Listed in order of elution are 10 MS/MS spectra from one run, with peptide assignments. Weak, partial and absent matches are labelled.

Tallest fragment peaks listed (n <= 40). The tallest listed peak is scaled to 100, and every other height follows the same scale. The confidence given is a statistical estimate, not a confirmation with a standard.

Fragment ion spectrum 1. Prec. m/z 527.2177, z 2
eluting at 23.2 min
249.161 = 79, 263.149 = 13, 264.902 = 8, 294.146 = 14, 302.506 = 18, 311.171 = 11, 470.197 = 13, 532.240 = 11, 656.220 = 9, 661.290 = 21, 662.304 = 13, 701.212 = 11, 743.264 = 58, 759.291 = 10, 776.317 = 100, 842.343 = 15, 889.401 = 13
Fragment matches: 294.15 b(3)-NH3 | 311.17 b(3) | 470.20 y(7)^2 | 743.26 y(5) | 842.34 y(6)
Match: NPVSQC[Cysteinyl]MR, probability 85%
PTMs: cysteinylation on C6
Intensity explained: 26%
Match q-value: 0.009
Protein match: TAR DNA-binding protein 43 (TARDBP, Q13148)
Residues: 45-52

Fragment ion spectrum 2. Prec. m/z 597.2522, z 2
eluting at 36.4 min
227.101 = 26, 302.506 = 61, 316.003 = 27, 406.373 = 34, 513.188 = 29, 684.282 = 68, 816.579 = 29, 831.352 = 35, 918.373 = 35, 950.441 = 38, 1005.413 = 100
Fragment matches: 684.28 y(5) | 831.35 y(6) | 918.37 y(7) | 1005.41 y(8)
Match: STSSFSC[Cysteinyl]LSR, probability 35%

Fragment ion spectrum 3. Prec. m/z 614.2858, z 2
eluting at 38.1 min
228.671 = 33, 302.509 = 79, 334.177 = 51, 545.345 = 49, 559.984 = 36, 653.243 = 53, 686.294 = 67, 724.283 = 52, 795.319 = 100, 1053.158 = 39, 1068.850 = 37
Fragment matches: 334.18 b(3) | 653.24 y(5) | 724.28 y(6) | 795.32 y(7)
Match: GLYVAAQGAC[Cysteinyl]R, probability 35%

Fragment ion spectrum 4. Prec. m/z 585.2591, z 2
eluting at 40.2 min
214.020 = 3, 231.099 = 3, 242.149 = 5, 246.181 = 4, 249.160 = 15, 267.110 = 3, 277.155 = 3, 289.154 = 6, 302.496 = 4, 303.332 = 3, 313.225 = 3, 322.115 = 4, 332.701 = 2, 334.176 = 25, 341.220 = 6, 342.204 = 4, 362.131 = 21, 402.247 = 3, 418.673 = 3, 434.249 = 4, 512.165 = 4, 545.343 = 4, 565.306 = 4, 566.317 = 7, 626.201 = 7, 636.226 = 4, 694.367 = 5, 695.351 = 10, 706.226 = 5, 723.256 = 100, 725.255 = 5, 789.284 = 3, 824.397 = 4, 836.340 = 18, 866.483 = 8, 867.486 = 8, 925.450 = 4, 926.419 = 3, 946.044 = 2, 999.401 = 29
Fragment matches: 249.16 internal YL-CO | 277.16 internal YL | 334.18 b(3) | 362.13 y(5)^2 | 418.67 y(6)^2 | 512.17 y(3) | 626.20 y(4) | 706.23 y(5)-NH3 | 723.26 y(5) | 836.34 y(6) | 999.40 y(7)
Match: AVYLPNC[Cysteinyl]DR, probability 85%
PTMs: cysteinylation on C7
Intensity explained: 64%
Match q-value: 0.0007
Protein match: Insulin-like growth factor-binding protein 5 (IGFBP5, P24593)
Residues: 213-221

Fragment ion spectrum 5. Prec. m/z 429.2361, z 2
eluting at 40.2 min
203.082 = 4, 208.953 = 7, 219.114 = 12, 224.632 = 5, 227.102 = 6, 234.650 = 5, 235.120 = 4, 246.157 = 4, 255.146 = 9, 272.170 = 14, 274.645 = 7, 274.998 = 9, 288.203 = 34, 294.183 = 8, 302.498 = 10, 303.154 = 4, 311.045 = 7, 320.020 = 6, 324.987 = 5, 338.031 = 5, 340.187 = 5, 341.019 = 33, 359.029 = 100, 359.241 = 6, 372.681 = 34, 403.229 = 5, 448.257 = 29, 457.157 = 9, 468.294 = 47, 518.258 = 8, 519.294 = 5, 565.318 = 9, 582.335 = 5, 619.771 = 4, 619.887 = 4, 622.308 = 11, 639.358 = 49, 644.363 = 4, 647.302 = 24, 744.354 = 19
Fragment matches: 219.11 b(2) | 234.65 y(4)^2 | 255.15 y(2)-NH3 | 272.17 y(2) | 294.18 internal PVP | 468.29 y(4) | 582.34 y(5) | 639.36 y(6)
Match: AFGNPVPR, probability 98%
PTMs: none
Intensity explained: 26%
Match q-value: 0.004
Protein match: Contactin-2 (CNTN2, Q02246)
Residues: 263-270

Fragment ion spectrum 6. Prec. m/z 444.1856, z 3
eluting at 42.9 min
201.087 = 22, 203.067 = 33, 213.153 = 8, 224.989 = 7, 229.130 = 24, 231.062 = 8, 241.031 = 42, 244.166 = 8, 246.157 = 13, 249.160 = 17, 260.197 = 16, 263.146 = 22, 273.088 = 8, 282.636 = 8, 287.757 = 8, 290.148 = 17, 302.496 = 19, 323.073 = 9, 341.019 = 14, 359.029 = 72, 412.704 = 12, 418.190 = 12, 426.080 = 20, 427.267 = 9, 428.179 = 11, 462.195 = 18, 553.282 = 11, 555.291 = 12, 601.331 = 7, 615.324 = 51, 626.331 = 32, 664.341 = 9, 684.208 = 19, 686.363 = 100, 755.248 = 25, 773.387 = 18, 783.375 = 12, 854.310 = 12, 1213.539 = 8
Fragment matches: 249.16 a(2) | 290.15 y(2) | 462.20 y(4) | 684.21 y(5) | 755.25 y(6) | 854.31 y(7)
Match: YLAEVAC[Cysteinyl]GDDR, probability 40%

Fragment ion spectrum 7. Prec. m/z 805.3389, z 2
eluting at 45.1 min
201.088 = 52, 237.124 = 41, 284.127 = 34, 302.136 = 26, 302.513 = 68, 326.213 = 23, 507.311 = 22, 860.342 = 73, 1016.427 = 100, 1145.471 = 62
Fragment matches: 201.09 b(2) | 284.13 b(3)-H2O | 302.14 b(3) | 860.34 y(6) | 1016.43 y(8) | 1145.47 y(9)
Match: AETYEGVYQC[Cysteinyl]TAR, probability 35%

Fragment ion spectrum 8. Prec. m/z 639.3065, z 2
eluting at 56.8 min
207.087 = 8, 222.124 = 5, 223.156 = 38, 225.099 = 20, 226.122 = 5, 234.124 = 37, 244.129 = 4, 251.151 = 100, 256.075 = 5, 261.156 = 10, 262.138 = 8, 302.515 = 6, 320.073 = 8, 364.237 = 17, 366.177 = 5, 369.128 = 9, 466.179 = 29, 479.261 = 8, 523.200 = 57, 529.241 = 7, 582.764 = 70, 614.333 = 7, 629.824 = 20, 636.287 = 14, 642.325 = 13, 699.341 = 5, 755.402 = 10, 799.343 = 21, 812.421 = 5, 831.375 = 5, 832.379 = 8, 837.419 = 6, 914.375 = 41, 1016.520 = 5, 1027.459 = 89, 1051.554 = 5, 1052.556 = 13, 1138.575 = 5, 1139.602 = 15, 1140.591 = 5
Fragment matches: 223.16 a(2) | 251.15 b(2) | 320.07 internal PC[Cysteinyl] | 364.24 b(3) | 366.18 internal HLD | 369.13 y(2) | 466.18 y(3) | 479.26 b(4) | 523.20 y(4) | 529.24 internal HLDY | 582.76 y(9)^2 | 614.33 a(5) | 636.29 y(5) | 642.33 b(5) | 755.40 b(6) | 799.34 y(6) | 914.38 y(7) | 1027.46 y(8)
Match: LHLDYIGPC[Cysteinyl]K, probability 90%
PTMs: cysteinylation on C9
Intensity explained: 73%
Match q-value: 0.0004
Protein match: SPARC (SPARC, P09486)
Residues: 141-150

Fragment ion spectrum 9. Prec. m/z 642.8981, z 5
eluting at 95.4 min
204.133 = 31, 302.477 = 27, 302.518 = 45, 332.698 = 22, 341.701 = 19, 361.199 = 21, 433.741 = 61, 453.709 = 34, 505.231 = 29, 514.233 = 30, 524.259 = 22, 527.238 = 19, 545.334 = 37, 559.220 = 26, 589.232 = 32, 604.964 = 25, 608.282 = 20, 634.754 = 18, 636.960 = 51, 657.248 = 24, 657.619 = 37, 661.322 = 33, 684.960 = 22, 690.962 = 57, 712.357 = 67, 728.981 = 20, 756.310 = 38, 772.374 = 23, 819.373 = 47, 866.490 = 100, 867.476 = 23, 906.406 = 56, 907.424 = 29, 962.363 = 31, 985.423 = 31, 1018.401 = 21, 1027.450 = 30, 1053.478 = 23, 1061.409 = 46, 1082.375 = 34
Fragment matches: 361.20 y(2) | 453.71 y(7)^2 | 505.23 b(9)-H2O^2 | 514.23 b(9)^2 | 524.26 y(3) | 527.24 y(8)^2 | 608.28 b(17)^3 | 657.25 b(5) | 661.32 y(4) | 690.96 y(18)^3 | 756.31 b(6) | 819.37 y(6) | 906.41 y(7) | 985.42 y(17)^2 | 1027.45 b(9) | 1053.48 y(8)
Match: C[Cysteinyl]SPHLVLSALTSDNHGATYAFSGTHYWR, probability 35%

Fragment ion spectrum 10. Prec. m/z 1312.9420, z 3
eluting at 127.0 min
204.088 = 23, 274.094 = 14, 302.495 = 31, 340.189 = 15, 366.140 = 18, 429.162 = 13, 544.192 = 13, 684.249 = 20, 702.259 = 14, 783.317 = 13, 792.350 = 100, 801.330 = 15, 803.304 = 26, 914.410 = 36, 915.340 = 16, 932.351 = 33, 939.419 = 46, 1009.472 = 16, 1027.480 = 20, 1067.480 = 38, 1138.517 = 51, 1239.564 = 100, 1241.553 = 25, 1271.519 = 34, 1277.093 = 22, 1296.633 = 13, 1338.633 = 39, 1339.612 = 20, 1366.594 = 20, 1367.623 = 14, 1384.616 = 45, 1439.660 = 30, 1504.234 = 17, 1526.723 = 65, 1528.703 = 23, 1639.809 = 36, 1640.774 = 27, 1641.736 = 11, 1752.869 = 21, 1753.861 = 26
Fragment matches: 340.19 internal EPI | 429.16 internal PSED | 544.19 internal PSEDD | 792.35 y(7) | 803.30 b(7) | 932.35 b(8) | 939.42 y(8) | 1067.48 y(9) | 1138.52 y(10) | 1239.56 y(11) | 1271.52 b(11) | 1277.09 y(24)^2 | 1338.63 y(12) | 1366.59 b(12)-H2O | 1384.62 b(12) | 1526.72 y(14) | 1639.81 y(15) | 1752.87 y(16) | 1753.86 y(16) 13C
Match: VTEDENDEPIEIPSEDDGTVLLSTVTAQFPGAC[Cysteinyl]GLR, probability 35%

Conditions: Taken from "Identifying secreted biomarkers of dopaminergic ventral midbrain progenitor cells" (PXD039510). Sampled organism(s): Homo sapiens. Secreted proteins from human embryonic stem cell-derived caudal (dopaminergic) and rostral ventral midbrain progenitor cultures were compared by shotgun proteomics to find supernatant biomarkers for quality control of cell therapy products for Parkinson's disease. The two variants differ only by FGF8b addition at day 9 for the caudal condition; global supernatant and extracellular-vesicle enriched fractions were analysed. Sample details: method: label-free LC-MS/MS, Q Exactive HF-X. The digestion used trypsin. Ion dissociation was performed by HCD.